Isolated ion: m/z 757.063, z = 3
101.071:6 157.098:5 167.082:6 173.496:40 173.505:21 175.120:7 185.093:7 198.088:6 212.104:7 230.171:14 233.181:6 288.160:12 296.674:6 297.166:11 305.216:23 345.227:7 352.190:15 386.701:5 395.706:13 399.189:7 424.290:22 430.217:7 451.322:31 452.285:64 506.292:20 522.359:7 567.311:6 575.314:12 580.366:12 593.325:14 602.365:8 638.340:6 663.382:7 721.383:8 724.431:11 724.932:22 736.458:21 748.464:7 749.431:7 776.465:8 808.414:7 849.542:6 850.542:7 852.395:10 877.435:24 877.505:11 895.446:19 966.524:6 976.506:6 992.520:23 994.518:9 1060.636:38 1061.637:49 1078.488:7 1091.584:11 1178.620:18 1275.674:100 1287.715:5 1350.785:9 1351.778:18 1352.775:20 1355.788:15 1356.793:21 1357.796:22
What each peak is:
175.120: y1
345.227: y3
602.365: y6
749.431: y7
992.520: y9
1275.674: y12
638.340: y12 2+
506.292: b3
593.325: b4
721.383: b5
808.414: b6
895.446: b7
994.518: b8
575.314: b4-H2O
877.435: b7-H2O
976.506: b8-H2O
966.524: a8
399.189: int. PSVD
101.071: imm(Q)
305.216: whole tag
Sequence: (tmtpro)-GSGSQSSVPSVDQFTGVGIR [near certain, 99%]
PTMs: a TMTpro tag on the N-terminus
Intensity explained: 32%
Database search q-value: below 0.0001
Organism: Mus musculus
Neutral mass: 2268.167 Da
Order not shown by the fragments: G1-G3, P9-V11, D12-Q13, T15-V17, G18-I19

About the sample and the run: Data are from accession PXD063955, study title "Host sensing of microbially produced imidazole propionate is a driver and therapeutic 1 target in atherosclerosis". Species: Mus musculus. Peptides were produced with trypsin as the protease. Fragmentation was carried out by HCD, with Orbitrap Fusion as the instrument.